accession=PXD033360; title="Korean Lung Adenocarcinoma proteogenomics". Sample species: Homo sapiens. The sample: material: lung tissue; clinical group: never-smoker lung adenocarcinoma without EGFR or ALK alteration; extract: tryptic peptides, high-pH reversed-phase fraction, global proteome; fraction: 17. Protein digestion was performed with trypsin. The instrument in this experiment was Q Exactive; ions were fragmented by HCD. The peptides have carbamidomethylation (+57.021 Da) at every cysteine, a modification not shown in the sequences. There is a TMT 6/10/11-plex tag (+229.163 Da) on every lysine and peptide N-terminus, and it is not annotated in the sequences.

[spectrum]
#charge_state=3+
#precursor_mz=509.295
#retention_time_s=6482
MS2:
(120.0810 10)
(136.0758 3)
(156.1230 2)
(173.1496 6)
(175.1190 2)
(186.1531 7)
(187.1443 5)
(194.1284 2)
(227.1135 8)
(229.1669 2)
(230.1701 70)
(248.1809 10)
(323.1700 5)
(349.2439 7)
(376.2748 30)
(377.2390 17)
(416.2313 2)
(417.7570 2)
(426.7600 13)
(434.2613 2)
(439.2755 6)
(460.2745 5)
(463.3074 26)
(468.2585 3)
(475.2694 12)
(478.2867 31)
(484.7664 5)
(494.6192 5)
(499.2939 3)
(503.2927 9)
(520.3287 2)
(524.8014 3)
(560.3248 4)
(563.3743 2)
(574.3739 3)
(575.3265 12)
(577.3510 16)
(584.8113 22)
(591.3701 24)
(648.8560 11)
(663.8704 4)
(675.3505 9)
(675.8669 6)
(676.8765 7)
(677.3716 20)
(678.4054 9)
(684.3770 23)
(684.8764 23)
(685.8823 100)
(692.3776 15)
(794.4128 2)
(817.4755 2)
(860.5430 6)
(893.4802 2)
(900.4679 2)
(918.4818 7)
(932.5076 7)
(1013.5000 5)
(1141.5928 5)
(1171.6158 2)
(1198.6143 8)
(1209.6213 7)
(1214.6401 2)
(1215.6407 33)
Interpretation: FTISRDNSK, probability 99%
Calculated monoisotopic mass: 1524.8666 Da; Cleavages seen: 8 of 8; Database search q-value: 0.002
Fragment annotation:
F immonium 120.0810
cleaved tag 230.1701
a1 349.2439
y1 376.2748
b1 377.2390
y5-NH3^2 416.2313
b5^2 417.7570
b2-H2O 460.2745
y2 463.3074
y6^2 468.2585
b6^2 475.2694
b2 478.2867
precursor-H2O^3 503.2927
y7^2 524.8014
y3-NH3 560.3248
a3 563.3743
y8^2 575.3265
y3 577.3510
b3 591.3701
y4-NH3 675.3505
b4 678.4054
y4 692.3776
b5-NH3 817.4755
y6-NH3 918.4818
b6-NH3 932.5076